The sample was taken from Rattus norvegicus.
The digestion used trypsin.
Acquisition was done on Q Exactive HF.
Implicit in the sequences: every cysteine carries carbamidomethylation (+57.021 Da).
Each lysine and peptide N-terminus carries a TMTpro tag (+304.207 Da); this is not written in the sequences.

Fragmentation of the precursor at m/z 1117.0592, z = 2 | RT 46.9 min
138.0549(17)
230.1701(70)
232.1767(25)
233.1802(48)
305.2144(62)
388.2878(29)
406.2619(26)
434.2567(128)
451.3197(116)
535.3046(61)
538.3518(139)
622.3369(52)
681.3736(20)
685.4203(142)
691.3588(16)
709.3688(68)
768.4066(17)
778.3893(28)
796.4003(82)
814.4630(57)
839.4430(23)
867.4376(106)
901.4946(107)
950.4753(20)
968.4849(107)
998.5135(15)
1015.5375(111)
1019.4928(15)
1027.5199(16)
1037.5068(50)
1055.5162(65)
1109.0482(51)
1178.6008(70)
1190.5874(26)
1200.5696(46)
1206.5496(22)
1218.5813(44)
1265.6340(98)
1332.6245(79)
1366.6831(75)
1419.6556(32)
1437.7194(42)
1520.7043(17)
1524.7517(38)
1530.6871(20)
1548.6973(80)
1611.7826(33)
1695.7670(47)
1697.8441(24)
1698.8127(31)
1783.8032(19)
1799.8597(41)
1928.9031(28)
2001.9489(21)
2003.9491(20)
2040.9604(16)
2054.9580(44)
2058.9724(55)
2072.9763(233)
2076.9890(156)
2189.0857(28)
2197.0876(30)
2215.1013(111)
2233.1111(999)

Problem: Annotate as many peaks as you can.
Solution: 451.3197 is y1, 538.3518 is y2, 685.4203 is y3, 814.4630 is y4, 901.4946 is y5, 1015.5375 is y6, 1178.6008 is y7, 1265.6340 is y8, 1366.6831 is y9, 1437.7194 is y10, 1524.7517 is y11, 1611.7826 is y12, 1698.8127 is y13, 1799.8597 is y14, 434.2567 is b1, 535.3046 is b2, 622.3369 is b3, 709.3688 is b4, 796.4003 is b5, 867.4376 is b6, 968.4849 is b7, 1055.5162 is b8, 1218.5813 is b9, 1332.6245 is b10, 1419.6556 is b11, 1548.6973 is b12, 1695.7670 is b13, 998.5135 is y6-NH3, 691.3588 is b4-H2O, 778.3893 is b5-H2O, 950.4753 is b7-H2O, 1037.5068 is b8-H2O, 1200.5696 is b9-H2O, 1530.6871 is b12-H2O, 406.2619 is a1, 681.3736 is a4, 768.4066 is a5, 839.4430 is a6, 1027.5199 is a8, 1190.5874 is a9, 1520.7043 is a12, 2233.1111 is precursor, 305.2144 is tag ion

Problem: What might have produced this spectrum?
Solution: ETSSSATSYNSEFSK
ID confidence: 0.99